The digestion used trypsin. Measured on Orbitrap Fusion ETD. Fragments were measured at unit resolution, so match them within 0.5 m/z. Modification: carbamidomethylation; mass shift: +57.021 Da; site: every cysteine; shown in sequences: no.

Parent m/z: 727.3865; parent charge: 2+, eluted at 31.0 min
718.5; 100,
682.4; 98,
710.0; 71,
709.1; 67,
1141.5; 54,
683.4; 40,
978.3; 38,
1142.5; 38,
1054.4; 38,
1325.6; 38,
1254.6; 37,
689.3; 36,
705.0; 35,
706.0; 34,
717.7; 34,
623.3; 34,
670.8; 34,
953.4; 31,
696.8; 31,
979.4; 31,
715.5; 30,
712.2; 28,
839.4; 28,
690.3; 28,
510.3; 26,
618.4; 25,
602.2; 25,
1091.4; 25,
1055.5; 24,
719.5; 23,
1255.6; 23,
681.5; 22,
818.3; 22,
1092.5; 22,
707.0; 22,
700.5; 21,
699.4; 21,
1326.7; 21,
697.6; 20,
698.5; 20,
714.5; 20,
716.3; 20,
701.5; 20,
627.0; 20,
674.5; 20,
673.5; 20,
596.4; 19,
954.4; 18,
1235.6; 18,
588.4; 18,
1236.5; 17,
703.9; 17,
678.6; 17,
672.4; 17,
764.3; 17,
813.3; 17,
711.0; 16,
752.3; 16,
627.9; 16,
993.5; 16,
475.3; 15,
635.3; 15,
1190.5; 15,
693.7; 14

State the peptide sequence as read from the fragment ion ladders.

Charge 2+ and m/z 727.3865 put the neutral mass of the precursor at 1452.758 Da.

The y-ion series, read from the C-terminus, with a start of 19.018 (water plus a proton):
y 510.3: +491.3 = an unread stretch
y 623.3: +113.0 = L/I
y 752.3: +129.0 = E
y 839.4: +87.1 = S
y 953.4: +114.0 = N
y 1054.4: +101.0 = T
y 1141.5: +87.1 = S
y 1254.6: +113.1 = L/I
y 1325.6: +71.0 = A
Step from the final y ion to the whole peptide (MH+): 128.2 = K/Q

Reading, N- to C-terminus: (K/Q)ALSTNSEL[491.3 Da] (unresolved stretches are given as masses). Each L may be isoleucine.

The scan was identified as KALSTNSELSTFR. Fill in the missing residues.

491.3 = STFR (calculated 491.249)
Whole peptide: calculated 1452.757 Da, measured 1452.758.

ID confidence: near certain
Fragment ions:
mz,ion
510.3,y4
623.3,y5
752.3,y6
839.4,y7
953.4,y8
1054.4,y9
1141.5,y10
1254.6,y11
1325.6,y12
813.3,b8-18
718.5,precursor-18(2+)
954.4,y8+i
1055.5,y9+i
1142.5,y10+i
1255.6,y11+i
1326.7,y12+i